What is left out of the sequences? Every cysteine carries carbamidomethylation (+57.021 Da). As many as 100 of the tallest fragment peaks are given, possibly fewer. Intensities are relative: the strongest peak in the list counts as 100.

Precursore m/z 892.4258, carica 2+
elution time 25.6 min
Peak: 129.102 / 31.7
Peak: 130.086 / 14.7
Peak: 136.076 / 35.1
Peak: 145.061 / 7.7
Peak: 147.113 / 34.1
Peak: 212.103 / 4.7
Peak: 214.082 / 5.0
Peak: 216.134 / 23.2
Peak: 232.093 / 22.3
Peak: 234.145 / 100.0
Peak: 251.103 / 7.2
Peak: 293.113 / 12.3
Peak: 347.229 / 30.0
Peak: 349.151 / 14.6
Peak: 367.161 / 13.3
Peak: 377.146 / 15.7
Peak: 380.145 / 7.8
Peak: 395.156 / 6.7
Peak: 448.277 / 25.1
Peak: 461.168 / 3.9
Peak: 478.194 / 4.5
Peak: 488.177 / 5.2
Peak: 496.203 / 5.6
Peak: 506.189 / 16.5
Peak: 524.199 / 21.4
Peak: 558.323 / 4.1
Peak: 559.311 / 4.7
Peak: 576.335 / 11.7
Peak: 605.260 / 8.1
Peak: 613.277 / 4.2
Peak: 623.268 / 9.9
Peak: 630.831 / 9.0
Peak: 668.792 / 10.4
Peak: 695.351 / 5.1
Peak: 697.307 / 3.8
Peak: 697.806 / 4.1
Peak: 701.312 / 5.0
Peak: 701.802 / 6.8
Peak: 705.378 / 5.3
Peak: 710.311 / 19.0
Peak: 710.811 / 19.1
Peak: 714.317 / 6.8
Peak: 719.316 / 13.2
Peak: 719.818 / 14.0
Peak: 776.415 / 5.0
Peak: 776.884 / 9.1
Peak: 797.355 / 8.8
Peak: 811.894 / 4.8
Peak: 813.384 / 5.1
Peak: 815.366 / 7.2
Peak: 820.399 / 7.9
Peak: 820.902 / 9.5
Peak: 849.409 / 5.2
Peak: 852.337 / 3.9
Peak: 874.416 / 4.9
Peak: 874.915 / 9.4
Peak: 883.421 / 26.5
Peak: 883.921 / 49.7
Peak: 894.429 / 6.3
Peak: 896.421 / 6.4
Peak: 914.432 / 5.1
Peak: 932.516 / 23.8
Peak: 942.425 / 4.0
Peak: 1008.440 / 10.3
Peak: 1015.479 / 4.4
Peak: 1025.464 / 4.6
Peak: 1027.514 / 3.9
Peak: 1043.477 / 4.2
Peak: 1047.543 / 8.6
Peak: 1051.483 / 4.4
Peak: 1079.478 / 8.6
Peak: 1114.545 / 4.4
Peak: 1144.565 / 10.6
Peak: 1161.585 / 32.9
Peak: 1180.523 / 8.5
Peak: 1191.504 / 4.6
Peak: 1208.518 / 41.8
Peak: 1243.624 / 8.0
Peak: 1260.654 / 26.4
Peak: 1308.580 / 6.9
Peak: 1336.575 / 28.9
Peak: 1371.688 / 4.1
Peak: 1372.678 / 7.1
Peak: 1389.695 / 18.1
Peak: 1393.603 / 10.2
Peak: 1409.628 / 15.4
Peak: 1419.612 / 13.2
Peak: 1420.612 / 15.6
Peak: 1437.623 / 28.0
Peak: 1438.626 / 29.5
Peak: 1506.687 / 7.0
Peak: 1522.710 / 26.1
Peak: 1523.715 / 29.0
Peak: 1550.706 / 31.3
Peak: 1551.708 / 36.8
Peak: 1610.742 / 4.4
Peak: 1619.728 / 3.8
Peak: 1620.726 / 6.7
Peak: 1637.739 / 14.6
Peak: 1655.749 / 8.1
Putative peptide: SGSYEVNDRAEQTLSK (99%)
PTMs: none
Precursor mass error: -0.8 ppm
Bond coverage: 14 of 15
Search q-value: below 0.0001
Neutral mass: 1782.837 Da
Order taken from the database: S1-G2
Interpreted peaks:
  129.10 y1-H2O+
  130.09 y1-NH3+
  136.08 immonium Y
  145.06 b2+
  147.11 y1+
  214.08 b3-H2O+
  216.13 y2-H2O+
  232.09 b3+
  234.15 y2+
  251.10 internal-SY
  293.11 internal-YE
  347.23 y3+
  367.16 a4+
  377.15 b4-H2O+
  380.15 internal-SYE
  395.16 b4+
  448.28 y4+
  496.20 a5+
  506.19 b5-H2O+
  524.20 b5+
  558.32 y5-H2O+
  559.31 y5-NH3+
  576.34 y5+
  605.26 b6-H2O+
  623.27 b6+
  630.83 y11++
  668.79 b12++
  695.35 y12++
  705.38 y6+
  710.31 b13-H2O++
  710.81 b13-H2O++ isotope
  719.32 b13++
  719.82 b13++ isotope
  776.42 y7+
  776.88 y13++
  811.89 y14-NH3++
  820.40 y14++
  820.90 y14++ isotope
  852.34 b8+
  883.42 precursor-H2O++
  883.92 precursor-NH3++
  932.52 y8+
  1008.44 b9+
  1047.54 y9+
  1051.48 a10+
  1079.48 b10+
  1144.57 y10-NH3+
  1161.59 y10+
  1180.52 a11+
  1208.52 b11+
  1243.62 y11-NH3+
  1260.65 y11+
  1308.58 a12+
  1336.58 b12+
  1371.69 y12-H2O+
  1372.68 y12-NH3+
  1389.70 y12+
  1409.63 a13+
  1419.61 b13-H2O+
  1420.61 b13-H2O+ isotope
  1437.62 b13+
  1438.63 b13+ isotope
  1522.71 a14+
  1523.72 a14+ isotope
  1550.71 b14+
  1551.71 b14+ isotope
  1619.73 b15-H2O+
  1620.73 b15-NH3+
  1637.74 b15+

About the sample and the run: Origin (species): Prevotella intermedia ATCC 25611 = DSM 20706. Sample details: strain: ATCC 25611. Digestion was done with trypsin. The instrument in this experiment was Orbitrap Fusion Lumos.